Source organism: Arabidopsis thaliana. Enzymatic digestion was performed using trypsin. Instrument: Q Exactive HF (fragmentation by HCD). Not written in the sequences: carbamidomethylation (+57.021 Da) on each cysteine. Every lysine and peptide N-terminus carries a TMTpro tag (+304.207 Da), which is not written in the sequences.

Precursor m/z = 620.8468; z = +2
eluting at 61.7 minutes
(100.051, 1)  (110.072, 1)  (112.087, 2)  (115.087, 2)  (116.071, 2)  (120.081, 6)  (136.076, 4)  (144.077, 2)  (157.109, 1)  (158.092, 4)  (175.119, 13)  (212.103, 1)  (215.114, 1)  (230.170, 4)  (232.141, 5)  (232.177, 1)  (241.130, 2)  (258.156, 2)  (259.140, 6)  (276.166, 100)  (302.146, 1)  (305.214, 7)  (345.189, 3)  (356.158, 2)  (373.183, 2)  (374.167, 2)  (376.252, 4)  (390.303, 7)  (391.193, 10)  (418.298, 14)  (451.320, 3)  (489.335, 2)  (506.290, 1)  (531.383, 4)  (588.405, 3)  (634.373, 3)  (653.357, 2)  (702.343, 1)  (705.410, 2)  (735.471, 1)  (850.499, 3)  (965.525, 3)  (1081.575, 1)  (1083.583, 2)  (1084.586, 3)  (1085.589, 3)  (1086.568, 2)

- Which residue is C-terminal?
  R, arginine.

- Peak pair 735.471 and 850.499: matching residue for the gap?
  The gap amounts to 115.028; the matching residue is aspartate (D) at residue mass 115.027.

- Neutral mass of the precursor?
  (m/z − 1.00728) × 2 = 1239.679 Da.

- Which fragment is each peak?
  175.119 -> y1 +R | 276.166 -> y2 +T | 391.193 -> y3 +N[Deamidated] | 418.298 -> b1 +I | 531.383 -> b2 +I | 588.405 -> b3 +G | 735.471 -> b4 +F | 850.499 -> b5 +D | 965.525 -> b6 +N[Deamidated] | 157.109 -> y1-H2O | 158.092 -> y1-NH3 | 258.156 -> y2-H2O | 259.140 -> y2-NH3 | 373.183 -> y3-H2O | 374.167 -> y3-NH3 | 390.303 -> a1 | 112.087 -> immonium R-NH3 | 120.081 -> immonium F | 305.214 -> intact tag

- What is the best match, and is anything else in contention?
  IIGFDN[Deamidated]TR
Est. probability: 0.99
Other candidates: -